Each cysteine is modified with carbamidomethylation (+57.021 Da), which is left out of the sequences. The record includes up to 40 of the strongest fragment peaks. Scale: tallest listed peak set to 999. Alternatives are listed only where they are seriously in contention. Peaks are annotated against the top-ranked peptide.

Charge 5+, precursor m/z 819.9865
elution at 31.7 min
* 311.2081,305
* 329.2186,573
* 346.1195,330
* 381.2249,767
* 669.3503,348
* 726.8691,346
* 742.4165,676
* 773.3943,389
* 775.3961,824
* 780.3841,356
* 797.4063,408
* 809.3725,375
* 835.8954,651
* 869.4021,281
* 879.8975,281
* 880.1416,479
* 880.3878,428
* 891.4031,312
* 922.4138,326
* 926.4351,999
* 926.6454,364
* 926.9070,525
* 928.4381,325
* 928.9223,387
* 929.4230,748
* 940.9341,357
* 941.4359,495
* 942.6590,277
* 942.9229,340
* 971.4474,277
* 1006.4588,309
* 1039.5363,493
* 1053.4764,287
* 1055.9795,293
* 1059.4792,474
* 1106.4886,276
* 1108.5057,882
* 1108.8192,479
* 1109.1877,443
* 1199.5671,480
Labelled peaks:
* 311.2081 = b3-18
* 329.2186 = b3
* 346.1195 = CAN internal
* 381.2249 = y3
* 669.3503 = y5
* 773.3943 = b7
* 780.3841 = y6-17
* 797.4063 = y6
* 835.8954 = y13^2+
* 891.4031 = b16^2+
* 928.9223 = y15^2+
* 929.4230 = y15^2+ M+1
* 940.9341 = b17^2+
* 941.4359 = b17^2+ M+1
* 1039.5363 = y8
* 1055.9795 = b19^2+
* 1199.5671 = y9
Best match: SKICANVFCGAGRECAVTEKGEPTCLCIEQCKPHK selected as M+1
Confidence in the match: 0.90
Mods: only the fixed ones; Formula: C168H276N52O55S6; Theoretical neutral mass: 4093.8723 Da; Cleavages seen: 12 of 34; Protein: Follistatin-related protein 1 (FSTL1, Q12841); Organism: Homo sapiens; Precursor neutral mass: 4094.896 Da (M+1 peak); Order not shown by the fragments: S1-I3, C4-V7, F8-A16, T18-E19, G21-E22, P23-L26, I28-E29, C31-K32, P33-K35

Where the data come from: Sampled organism(s): Homo sapiens. Recorded for this sample: strain: primary adipose-derived stem cells; medium: StemPro E8 serum- and albumin-free medium; time: 24 h preconditioning; method: nanoUPLC C18 reversed phase, Q Exactive Plus, positive mode, label-free. Digest: trypsin. MS2 fragmentation method: HCD.